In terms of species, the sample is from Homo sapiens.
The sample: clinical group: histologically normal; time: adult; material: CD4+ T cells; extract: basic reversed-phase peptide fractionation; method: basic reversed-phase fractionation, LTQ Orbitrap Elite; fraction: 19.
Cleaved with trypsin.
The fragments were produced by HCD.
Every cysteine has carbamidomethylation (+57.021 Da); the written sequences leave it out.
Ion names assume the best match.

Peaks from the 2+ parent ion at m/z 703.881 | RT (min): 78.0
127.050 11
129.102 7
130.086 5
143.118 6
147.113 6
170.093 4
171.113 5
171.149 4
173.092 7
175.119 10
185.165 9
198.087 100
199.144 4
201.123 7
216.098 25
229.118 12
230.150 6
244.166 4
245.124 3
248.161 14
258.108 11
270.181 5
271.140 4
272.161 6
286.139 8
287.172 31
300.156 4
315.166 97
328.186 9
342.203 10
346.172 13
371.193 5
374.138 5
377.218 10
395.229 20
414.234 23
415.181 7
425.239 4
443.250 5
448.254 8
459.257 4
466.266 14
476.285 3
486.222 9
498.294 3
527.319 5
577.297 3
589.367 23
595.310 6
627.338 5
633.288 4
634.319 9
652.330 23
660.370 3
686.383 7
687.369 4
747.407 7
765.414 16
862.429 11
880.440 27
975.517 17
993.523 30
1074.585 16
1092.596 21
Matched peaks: y1 +K 147.113, y2 +T 248.161, y3 +F 395.229, y4 +A 466.266, y5 +E 595.310, y6 +G 652.330, y7 +L 765.414, y8 +D 880.440, y9 +I 993.523, y10 +V 1092.596, b2 +[Carbamyl]-TA 216.098, b3 +V 315.166, b4 +V 414.234, b5 +I 527.319, y1-H2O 129.102, y1-NH3 130.086, y2-H2O 230.150, y3-H2O 377.218, y4-H2O 448.254, y5-H2O 577.297, y6-H2O 634.319, y7-H2O 747.407, y8-H2O 862.429, y9-H2O 975.517, y10-H2O 1074.585, b2-H2O 198.087, a3 287.172, internal AV-CO 143.118, internal AV 171.113, internal VV-CO 171.149, internal VV 199.144, internal ID-CO 201.123, internal ID 229.118, internal GEA 258.108, internal AVV 270.181, internal DLG 286.139, internal LGE 300.156, internal VID 328.186, internal IDL 342.203, internal LGEA 371.193, internal DLGE 415.181
Leading candidate: [Carbamyl]-TAVVIDLGEAFTK, 99%
Elemental formula: C63H103N15O21
Theoretical neutral mass: 1405.7453 Da
Bonds covered: 11 of 12
Protein: Actin-related protein 10 (ACTR10, Q9NZ32)
Location: 14-26
Taxon: Homo sapiens
Order not shown by the fragments: T1-A2